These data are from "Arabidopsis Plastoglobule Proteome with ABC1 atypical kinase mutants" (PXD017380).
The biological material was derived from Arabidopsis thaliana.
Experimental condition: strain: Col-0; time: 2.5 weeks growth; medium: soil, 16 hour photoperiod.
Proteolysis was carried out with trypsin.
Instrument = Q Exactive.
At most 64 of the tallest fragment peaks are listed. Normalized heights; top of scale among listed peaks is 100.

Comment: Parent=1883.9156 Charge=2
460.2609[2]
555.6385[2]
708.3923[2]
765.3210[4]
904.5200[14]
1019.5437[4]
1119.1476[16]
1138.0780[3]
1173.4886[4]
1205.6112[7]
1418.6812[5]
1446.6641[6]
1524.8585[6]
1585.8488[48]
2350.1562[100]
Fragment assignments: 708.3923 is y6+; 904.5200 is y8+; 1019.5437 is y9+; 1205.6112 is y11+; 1585.8488 is y15+; 2350.1562 is y22+
Putative IDs:
1) INGLDGVGEGNDLYPGGQYFDPLGLADDPVTFAELK, tentative, 60%